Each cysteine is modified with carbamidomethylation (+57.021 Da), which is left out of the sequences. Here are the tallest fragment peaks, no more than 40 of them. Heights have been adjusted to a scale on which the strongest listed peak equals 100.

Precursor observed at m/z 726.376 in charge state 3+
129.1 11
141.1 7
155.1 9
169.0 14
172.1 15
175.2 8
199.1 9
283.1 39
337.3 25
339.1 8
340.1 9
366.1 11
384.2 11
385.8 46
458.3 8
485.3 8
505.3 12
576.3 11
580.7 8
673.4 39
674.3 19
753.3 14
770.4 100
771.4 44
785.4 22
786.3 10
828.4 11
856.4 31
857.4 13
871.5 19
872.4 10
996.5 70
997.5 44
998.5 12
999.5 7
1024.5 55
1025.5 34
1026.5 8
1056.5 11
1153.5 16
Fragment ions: 175.2: y_1 +R | 505.3: y_5 | 576.3: y_6 +A | 673.4: y_7 +P | 337.3: y_7^2 | 770.4: y_8 +P | 385.8: y_8^2 | 871.5: y_9 +T | 1056.5: y_11 +GQ | 1153.5: y_12 +P | 458.3: b_4 | 785.4: b_7 +PTE | 856.4: b_8 +A | 1024.5: b_10 +PA | 580.7: b_12-H2O^2 | 996.5: a_10 | 674.3: y_7 iso1 | 771.4: y_8 iso1 | 786.3: b_7 iso1 | 857.4: b_8 iso1 | 1025.5: b_10 iso1
Match: MVARPTEAPAPGQTPPAATASR
Confidence: near certain, 99%
Modifications: none
Elemental formula: C92H153N29O30S
Explained intensity: 70%
Cleavages seen: 11 of 21
Protein match: Rap guanine nucleotide exchange factor 2 (Rapgef2, F1M386)
Taxon: Rattus norvegicus
Precursor neutral mass: 2176.106 Da

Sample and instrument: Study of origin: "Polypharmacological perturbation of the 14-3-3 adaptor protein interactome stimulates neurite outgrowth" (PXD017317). The sample was obtained from Rattus norvegicus. The sample: material: cortical neuron lysate; time: 7 days in vitro; extract: GST-14-3-3 epsilon pull-down. Digest: trypsin. MS/MS acquired on Orbitrap Fusion. Fragment masses are of low resolution, good to about 0.5 m/z.